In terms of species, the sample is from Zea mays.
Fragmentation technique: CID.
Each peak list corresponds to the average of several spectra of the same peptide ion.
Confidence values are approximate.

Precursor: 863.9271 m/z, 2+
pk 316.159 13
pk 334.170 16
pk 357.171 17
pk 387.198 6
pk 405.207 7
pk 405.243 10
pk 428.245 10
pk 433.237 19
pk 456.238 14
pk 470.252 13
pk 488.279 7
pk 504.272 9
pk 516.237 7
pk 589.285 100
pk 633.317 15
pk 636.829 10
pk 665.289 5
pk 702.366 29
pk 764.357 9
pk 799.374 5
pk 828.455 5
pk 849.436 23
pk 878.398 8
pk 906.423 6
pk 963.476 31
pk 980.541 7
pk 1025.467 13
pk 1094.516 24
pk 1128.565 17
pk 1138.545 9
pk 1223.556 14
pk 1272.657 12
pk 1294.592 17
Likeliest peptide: VSFVAEMNFLPESTR, probability 0.99
Mods: none
Explained intensity: 72%
Bond coverage: 8 of 14
Stretches of unproven order: V1-F3, P11-R15
Identified fragments: 589.285: y5, 963.476: y8, 702.366: y6, 1094.516: y9, 849.436: y7, 433.237: b4, 1294.592: y11, 334.170: b3, 633.317: b6, 1223.556: y10, 316.159: b3-H2O, 1025.467: b9, 405.243: a4, 504.272: b5, 764.357: b7, 1138.545: b10, 878.398: b8, 405.207: internal SFVA